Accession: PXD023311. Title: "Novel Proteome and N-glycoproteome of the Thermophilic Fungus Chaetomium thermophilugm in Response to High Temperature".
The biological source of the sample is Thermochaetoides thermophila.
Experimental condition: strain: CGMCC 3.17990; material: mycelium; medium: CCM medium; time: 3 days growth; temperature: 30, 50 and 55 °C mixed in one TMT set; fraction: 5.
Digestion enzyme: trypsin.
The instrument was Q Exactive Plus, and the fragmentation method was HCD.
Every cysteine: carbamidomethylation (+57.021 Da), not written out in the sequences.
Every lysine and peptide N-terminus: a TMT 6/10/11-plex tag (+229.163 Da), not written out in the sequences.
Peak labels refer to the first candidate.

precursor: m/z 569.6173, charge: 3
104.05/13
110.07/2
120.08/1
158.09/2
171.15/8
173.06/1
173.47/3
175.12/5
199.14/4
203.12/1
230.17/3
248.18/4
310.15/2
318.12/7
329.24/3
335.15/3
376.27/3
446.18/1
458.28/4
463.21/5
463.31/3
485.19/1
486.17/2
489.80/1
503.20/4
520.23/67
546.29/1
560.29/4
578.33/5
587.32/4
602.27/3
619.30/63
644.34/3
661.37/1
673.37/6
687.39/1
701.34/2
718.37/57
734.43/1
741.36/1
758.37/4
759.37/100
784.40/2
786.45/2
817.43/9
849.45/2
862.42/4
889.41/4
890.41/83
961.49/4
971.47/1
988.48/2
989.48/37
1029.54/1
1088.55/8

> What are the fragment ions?
175.12 [y1]; 335.15 [y2]; 463.21 [y3]; 520.23 [y4]; 619.30 [y5]; 310.15 [y5^2]; 718.37 [y6]; 817.43 [y7]; 329.24 [b1]; 458.28 [b2]; 587.32 [b3]; 644.34 [b4]; 759.37 [b5]; 890.41 [b6]; 989.48 [b7]; 1088.55 [b8]; 158.09 [y1-17]; 318.12 [y2-17]; 446.18 [y3-17]; 503.20 [y4-17]; 602.27 [y5-17]; 701.34 [y6-17]; 741.36 [b5-18]; 971.47 [b7-18]; 862.42 [a6]; 961.49 [a7]; 171.15 [internal VV-28]; 173.06 [internal GD]; 199.14 [internal VV]; 104.05 [M immonium]; 230.17 [whole tag]

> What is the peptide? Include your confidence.
* VEEGDMVVVGQCR, 0.99

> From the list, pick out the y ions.
y1, y2, y3, y4, y5, y6 and y7.

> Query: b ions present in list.
b1, b2, b3, b4, b5, b6, b7 and b8.

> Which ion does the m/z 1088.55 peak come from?
m/z 1088.55 is due to b8, that is, the first 8 residues (VEEGDMVV), charge 1+.